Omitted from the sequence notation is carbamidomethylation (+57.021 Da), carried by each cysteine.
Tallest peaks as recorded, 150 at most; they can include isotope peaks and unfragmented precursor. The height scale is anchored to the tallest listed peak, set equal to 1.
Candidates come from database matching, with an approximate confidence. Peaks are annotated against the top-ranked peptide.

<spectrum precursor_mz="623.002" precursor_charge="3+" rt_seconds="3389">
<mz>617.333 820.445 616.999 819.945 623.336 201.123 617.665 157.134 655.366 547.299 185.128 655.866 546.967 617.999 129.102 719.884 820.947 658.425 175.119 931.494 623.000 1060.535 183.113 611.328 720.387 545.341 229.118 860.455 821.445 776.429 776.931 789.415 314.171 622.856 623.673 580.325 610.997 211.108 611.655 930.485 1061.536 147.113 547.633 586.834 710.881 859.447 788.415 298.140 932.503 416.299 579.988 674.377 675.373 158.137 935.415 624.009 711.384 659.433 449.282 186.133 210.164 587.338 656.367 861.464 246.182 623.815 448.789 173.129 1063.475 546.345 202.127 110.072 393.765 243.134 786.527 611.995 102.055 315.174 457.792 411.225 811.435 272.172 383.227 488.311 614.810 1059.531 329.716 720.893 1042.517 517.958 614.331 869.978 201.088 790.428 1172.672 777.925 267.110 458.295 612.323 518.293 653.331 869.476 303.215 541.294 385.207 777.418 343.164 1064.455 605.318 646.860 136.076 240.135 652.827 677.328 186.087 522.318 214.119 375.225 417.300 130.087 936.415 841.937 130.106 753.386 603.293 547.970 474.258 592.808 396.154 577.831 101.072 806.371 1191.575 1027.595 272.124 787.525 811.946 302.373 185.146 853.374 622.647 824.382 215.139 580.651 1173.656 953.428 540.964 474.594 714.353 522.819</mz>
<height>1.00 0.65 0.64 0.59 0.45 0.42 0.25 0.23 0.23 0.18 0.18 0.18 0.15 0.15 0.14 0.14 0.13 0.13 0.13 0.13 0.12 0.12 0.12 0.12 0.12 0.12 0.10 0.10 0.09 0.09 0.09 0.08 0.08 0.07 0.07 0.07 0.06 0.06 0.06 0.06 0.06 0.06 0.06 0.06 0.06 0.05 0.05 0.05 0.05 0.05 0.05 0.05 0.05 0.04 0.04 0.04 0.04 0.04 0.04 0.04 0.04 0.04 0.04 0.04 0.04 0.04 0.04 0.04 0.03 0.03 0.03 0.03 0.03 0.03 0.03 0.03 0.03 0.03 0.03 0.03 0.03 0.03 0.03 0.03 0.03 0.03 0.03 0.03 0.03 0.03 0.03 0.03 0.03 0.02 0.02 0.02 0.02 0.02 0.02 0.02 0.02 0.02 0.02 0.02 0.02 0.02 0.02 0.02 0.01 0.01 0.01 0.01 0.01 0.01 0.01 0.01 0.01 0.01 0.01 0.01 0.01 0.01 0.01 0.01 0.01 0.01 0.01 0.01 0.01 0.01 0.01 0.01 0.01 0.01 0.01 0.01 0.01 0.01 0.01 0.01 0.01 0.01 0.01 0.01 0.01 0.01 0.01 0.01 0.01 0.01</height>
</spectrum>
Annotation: 101.072 Imm-Q, 102.055 a1, 110.072 Imm-H, 175.119 y1, 201.123 a2, 202.127 a2 M+1, 211.108 b2-H2O, 215.139 LE-CO internal, 229.118 b2, 243.134 LE internal, 267.110 EH internal, 298.140 b3-H2O, 303.215 y2, 329.716 y5^2, 393.765 y6^2, 396.154 EHE internal, 411.225 b4-H2O, 416.299 y3, 417.300 y3 M+1, 448.789 y7-H2O^2, 449.282 y7-NH3^2, 457.792 y7^2, 458.295 y7^2 M+1, 517.958 y12^3, 518.293 y12^3 M+1, 522.318 y8^2, 522.819 y8^2 M+1, 545.341 y4, 546.345 y4 M+1, 546.967 y13^3, 547.299 y13^3 M+1, 547.633 y13^3 M+2, 547.970 y13^3 M+3, 577.831 y9-H2O^2, 579.988 y14^3, 580.325 y14^3 M+1, 586.834 y9^2, 587.338 y9^2 M+1, 616.999 p-H2O^3, 617.333 p-NH3^3, 617.665 p-NH3^3 M+1, 617.999 p-NH3^3 M+2, 623.000 p^3, 646.860 y10-NH3^2, 652.827 b11-H2O^2, 655.366 y10^2, 655.866 y10^2 M+1, 656.367 y10^2 M+2, 658.425 y5, 659.433 y5 M+1, 677.328 b6-H2O, 710.881 y11-H2O^2, 711.384 y11-H2O^2 M+1, 719.884 y11^2, 720.387 y11^2 M+1, 720.893 y11^2 M+2, 776.429 y12^2, 776.931 y12^2 M+1, 786.527 y6, 787.525 y6 M+1, 806.371 b7-H2O, 811.435 y13-NH3^2, 819.945 y13^2, 820.445 y13^2 M+1, 820.947 y13^2 M+2, 821.445 y13^2 M+3, 824.382 b7, 869.476 y14^2, 869.978 y14^2 M+1, 935.415 b8-H2O, 936.415 b8-H2O M+1, 953.428 b8, 1063.475 b9-H2O, 1064.455 b9-NH3, 1172.672 y9, 1191.575 b10-H2O
Interpretation: EVSLEHEEQKLELKR
Confidence in the match: 99%
Alternative assignments: none
Monoisotopic mass: 1865.9847 Da
Cleavages seen: 14 of 14
Species: Homo sapiens

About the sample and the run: Species sampled: Homo sapiens. Conditions of this sample: material: cultured breast cancer cells. enzyme=trypsin. Precursors were fragmented using HCD.